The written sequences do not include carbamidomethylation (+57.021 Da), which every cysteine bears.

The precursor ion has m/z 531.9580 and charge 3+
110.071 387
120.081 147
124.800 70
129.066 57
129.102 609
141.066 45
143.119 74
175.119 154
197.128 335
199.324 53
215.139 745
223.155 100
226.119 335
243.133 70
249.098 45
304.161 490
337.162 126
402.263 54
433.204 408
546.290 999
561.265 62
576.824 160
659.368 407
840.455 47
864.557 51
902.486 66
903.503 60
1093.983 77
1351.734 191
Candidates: {"ELAQHIDKLLEER": "near certain"}
Modifications: none
Theoretical neutral mass: 1592.8522 Da
Matched intensity: 65%
Bond coverage: 8 of 12
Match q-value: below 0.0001
Protein match: ABC transporter, ATP-binding protein (NVIE_2925, A0A060HVQ6)
Protein positions: 232-244
Stretches of unproven order: E1-L2, A3-Q4, H5-I6, D7-K8
Fragment assignments: 110.071 imm H | 175.119 y1 | 215.139 a2 | 243.133 b2 | 304.161 y2 | 337.162 internal-AQH | 433.204 y3 | 546.290 y4 | 576.824 y9 2+ | 659.368 y5 | 902.486 y7 | 1351.734 y11

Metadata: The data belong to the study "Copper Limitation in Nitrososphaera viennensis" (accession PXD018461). The sample was prepared from Nitrososphaera viennensis EN76. Recorded for this sample: strain: EN76; material: cells; treatment: copper limitation (TETA chelator); time: 13 days; extract: TRIzol protein extract. Digest: trypsin. The peptides were measured on Q Exactive Plus. Fragment peaks have been charge-reduced to 1+ wherever their charge could be determined.